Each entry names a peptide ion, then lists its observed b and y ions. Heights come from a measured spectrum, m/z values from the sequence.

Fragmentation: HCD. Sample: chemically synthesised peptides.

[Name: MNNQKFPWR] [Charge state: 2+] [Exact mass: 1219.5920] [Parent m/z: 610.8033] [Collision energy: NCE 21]
mass  rel_int  Ion
175.119  18  y1
246.091  16  b2
360.134  6  b3
458.251  94  y3
488.192  20  b4
488.262  24  y7++
545.283  25  y8++
605.319  100  y4
616.287  22  b5
733.414  21  y5
763.356  55  b6
861.473  6  y6
975.516  20  y7
1046.488  12  b8

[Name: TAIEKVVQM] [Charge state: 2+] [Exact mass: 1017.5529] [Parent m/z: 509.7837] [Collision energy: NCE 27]
mass  rel_int  Ion
150.058  31  y1
173.092  100  b2
278.117  19  y2
286.176  12  b3
371.229  7  b7++
415.219  12  b4
423.741  19  y7++
435.258  6  b8++
604.349  16  y5
642.382  43  b6
733.391  60  y6
741.451  39  b7
846.475  90  y7
869.509  21  b8
917.512  9  y8

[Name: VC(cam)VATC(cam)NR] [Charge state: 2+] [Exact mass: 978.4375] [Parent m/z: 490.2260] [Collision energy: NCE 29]
mass  rel_int  Ion
175.119  21  y1
260.106  100  b2
359.175  19  b3
440.692  20  y7++
449.193  9  y3
550.240  24  y4
621.277  91  y5
720.346  96  y6
880.376  14  y7

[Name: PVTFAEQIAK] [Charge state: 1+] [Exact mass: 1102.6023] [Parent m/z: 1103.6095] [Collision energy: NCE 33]
mass  rel_int  Ion
147.113  8  y1
197.128  22  b2
218.150  14  y2
298.176  43  b3
331.234  7  y3
445.245  38  b4
459.293  29  y4
516.282  47  b5
588.335  25  y5
645.324  70  b6
659.372  19  y6
773.383  100  b7
806.441  13  y7
886.467  40  b8
907.488  23  y8
957.504  14  b9

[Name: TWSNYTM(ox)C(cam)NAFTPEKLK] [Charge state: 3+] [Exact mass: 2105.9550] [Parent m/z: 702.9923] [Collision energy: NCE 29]
mass  rel_int  Ion
147.113  16  y1
260.197  15  y2
288.134  84  b2
307.697  6  y5++
358.221  7  y6++
375.166  5  b3
388.292  13  y3
431.755  2  y7++
467.274  2  y8++
489.209  1  b4
517.334  4  y4
604.311  6  y10++
614.387  85  y5
652.273  5  b5
677.828  9  y11++
715.435  42  y6
728.352  26  y12++
809.884  21  y13++
862.503  38  y7
866.905  17  y14++
910.421  100  y15++
933.540  17  y8
1003.461  4  y16++
1207.614  22  y10
1245.466  2  b10
1354.649  7  y11
1455.697  5  y12

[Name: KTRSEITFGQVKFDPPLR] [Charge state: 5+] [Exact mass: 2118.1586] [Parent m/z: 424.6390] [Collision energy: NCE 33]
mass  rel_int  Ion
175.119  62  y1
193.132  8  y3++
193.629  2  b3++
241.658  12  y4++
288.203  62  y2
301.666  8  b5++
358.208  15  b6++
385.256  100  y3
408.732  28  b7++
436.753  4  y7++
459.261  4  b12+++
482.309  54  y4
486.287  7  y8++
508.284  3  b13+++
510.777  6  b9++
546.626  5  b14+++
574.807  9  b10++
578.827  2  y10++
602.326  14  b5
624.341  5  b11++
688.388  2  b12++
715.410  6  b6
744.404  4  y6
816.457  3  b7
819.436  2  b14++
872.499  1  y7
1020.547  1  b9
1148.606  1  b10

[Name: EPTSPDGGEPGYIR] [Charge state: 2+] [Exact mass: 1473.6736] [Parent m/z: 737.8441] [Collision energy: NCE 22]
mass  rel_int  Ion
175.119  10  y1
227.103  2  b2
288.203  14  y2
328.150  2  b3
415.182  12  b4
451.266  3  y3
508.288  3  y4
530.757  92  y10++
574.273  33  y11++
605.341  100  y5
624.796  12  y12++
627.262  2  b6
673.323  10  y13++
734.383  9  y6
791.405  12  y7
848.426  30  y8
870.348  5  b9
963.453  8  y9
1060.506  93  y10
1147.538  9  y11
1248.585  6  y12

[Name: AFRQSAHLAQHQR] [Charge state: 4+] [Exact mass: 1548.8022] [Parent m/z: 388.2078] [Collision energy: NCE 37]
mass  rel_int  Ion
175.119  78  y1
219.113  6  b2
220.622  25  y3++
284.651  3  y4++
295.656  2  b5++
297.163  10  y7+++
303.178  97  y2
320.170  12  y5++
375.214  30  b3
376.712  10  y6++
399.704  53  b7++
440.236  70  y3
445.241  11  y7++
456.246  16  b8++
491.764  2  b9++
503.272  14  b4
568.295  39  y4
590.305  66  b5
639.332  100  y5
661.342  69  b6
752.416  45  y6
798.401  18  b7
889.475  3  y7
911.485  1  b8

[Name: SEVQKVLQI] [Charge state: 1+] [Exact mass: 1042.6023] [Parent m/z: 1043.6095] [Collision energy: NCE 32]
mass  rel_int  Ion
217.082  30  b2
260.160  1  y2
316.150  29  b3
373.245  1  y3
444.209  33  b4
572.304  20  b5
600.408  15  y5
671.372  100  b6
728.466  3  y6
784.456  39  b7
827.535  2  y7
912.515  14  b8

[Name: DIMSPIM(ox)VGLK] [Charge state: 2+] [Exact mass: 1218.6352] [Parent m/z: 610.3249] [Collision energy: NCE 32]
mass  rel_int  Ion
147.113  8  y1
229.118  86  b2
317.218  8  y3
360.159  24  b3
387.233  71  y7++
416.287  14  y4
430.749  10  y8++
447.191  8  b4
496.269  2  y9++
563.322  16  y5
676.406  10  y6
773.459  100  y7
860.491  84  y8
991.531  51  y9

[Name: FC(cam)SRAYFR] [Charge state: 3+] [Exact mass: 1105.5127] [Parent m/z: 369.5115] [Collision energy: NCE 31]
mass  rel_int  Ion
175.119  14  y1
322.187  6  y2
356.698  2  y5++
400.214  37  y6++
480.229  100  y7++
485.251  8  y3
556.288  14  y4
785.340  4  b6

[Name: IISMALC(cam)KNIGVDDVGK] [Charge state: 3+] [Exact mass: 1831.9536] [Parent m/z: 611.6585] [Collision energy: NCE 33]
mass  rel_int  Ion
147.113  18  y1
204.134  67  y2
227.175  47  b2
303.203  43  y3
314.207  15  b3
418.230  20  y4
516.272  11  b9++
522.788  5  y10++
533.257  26  y5
602.803  13  y11++
632.325  11  y6
659.345  15  y12++
689.346  81  y7
694.864  31  y13++
760.384  17  y14++
802.430  23  y8
803.900  100  y15++
860.442  17  y16++
916.473  38  y9
917.495  14  b8
1031.538  10  b9
1044.568  24  y10
1204.599  29  y11
1317.683  8  y12
1388.720  5  y13

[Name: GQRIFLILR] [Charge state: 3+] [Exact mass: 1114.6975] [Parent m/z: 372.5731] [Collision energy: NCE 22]
mass  rel_int  Ion
171.598  3  b3++
175.119  11  y1
186.087  2  b2
201.147  7  y3++
228.140  1  b4++
257.689  6  y4++
288.203  44  y2
301.674  9  b5++
331.223  1  y5++
342.188  10  b3
358.216  6  b6++
401.287  100  y3
455.272  20  b4
465.816  20  y7++
514.371  63  y4
602.341  36  b5
661.440  14  y5
715.425  22  b6